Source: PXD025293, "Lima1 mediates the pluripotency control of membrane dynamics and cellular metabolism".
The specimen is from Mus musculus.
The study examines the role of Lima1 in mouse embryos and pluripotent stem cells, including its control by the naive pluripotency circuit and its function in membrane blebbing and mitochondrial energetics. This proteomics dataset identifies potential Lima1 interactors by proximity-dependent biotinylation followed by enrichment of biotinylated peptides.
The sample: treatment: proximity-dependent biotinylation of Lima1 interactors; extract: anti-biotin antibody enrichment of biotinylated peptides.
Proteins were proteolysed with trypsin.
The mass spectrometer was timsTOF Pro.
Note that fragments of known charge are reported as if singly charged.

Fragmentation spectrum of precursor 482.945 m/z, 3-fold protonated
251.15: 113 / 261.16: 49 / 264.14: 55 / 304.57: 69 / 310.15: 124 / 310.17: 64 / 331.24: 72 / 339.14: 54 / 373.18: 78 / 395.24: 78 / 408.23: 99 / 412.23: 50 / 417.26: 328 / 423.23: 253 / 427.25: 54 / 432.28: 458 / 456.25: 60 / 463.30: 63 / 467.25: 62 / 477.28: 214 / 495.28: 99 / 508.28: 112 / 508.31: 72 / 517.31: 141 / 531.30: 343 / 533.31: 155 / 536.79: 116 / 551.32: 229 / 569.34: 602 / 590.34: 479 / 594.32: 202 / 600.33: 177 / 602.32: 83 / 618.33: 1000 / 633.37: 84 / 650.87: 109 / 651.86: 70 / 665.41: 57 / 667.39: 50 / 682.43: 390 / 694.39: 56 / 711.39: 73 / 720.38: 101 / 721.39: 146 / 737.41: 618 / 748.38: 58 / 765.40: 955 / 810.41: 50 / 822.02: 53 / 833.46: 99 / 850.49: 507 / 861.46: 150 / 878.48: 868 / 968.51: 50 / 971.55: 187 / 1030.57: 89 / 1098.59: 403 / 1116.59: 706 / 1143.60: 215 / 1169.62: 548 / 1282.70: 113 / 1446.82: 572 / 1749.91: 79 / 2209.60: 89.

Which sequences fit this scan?
RIFNSFLHTALK - almost certain

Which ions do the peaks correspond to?
251.15 -> int. LH; 261.16 -> int. IF; 310.15 -> int. HTA; 417.26 -> b3; 423.23 -> int. LHTA; 432.28 -> y4; 477.28 -> prec-NH3^3; 508.28 -> b8^2; 531.30 -> b4; 551.32 -> y5-H2O; 569.34 -> y5; 590.34 -> a5; 594.32 -> b10^2; 600.33 -> b5-H2O; 618.33 -> b5; 650.87 -> b11^2; 682.43 -> y6; 737.41 -> a6; 748.38 -> b6-NH3; 765.40 -> b6; 850.49 -> a7; 861.46 -> b7-NH3; 878.48 -> b7; 1030.57 -> y9; 1098.59 -> b9-H2O; 1116.59 -> b9; 1169.62 -> b10-H2O; 1282.70 -> b11-H2O; 1446.82 -> prec

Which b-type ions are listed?
b3, b4, b5, b6, b7, b8, b9, b10 and b11.

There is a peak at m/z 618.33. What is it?
The peak at m/z 618.33 is assigned to b5, which represents the first 5 residues (RIFNS), charge 1+.